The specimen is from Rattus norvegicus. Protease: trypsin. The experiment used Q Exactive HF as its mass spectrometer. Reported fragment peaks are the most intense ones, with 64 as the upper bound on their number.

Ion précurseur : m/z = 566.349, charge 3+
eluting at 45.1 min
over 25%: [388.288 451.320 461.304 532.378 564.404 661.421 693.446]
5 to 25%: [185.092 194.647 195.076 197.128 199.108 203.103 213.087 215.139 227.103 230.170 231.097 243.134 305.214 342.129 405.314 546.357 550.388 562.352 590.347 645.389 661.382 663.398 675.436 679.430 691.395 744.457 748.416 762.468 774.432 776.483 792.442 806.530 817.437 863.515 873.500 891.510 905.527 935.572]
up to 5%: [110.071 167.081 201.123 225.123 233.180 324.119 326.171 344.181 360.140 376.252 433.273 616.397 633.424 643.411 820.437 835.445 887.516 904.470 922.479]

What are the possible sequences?
VK(+304.21)ETELELK(+304.21) 99%

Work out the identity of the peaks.
* 203.103 = internal ET-CO
* 213.087 = internal ET-H2O
* 215.139 = internal EL-CO
* 225.123 = internal EL-H2O
* 231.097 = internal ET
* 243.134 = internal EL
* 305.214 = tag ion
* 326.171 = internal TEL-H2O
* 342.129 = internal ETE-H2O
* 344.181 = internal TEL
* 360.140 = internal ETE
* 451.320 = y1
* 532.378 = b2
* 562.352 = internal K(+304.21)E
* 564.404 = y2
* 633.424 = a3
* 643.411 = b3-H2O
* 645.389 = internal K(+304.21)ET-H2O
* 661.421 = b3
* 663.398 = internal K(+304.21)ET
* 675.436 = y3-H2O
* 693.446 = y3
* 744.457 = b4-H2O
* 762.468 = b4
* 792.442 = internal K(+304.21)ETE
* 806.530 = y4
* 863.515 = a5
* 873.500 = b5-H2O
* 891.510 = b5
* 935.572 = y5

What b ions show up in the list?
b2, b3, b4 and b5.

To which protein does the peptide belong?
Septin-8 (Septin8, B0BNF1), residues 352 to 360.

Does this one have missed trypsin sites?
It contains 1, located after K2.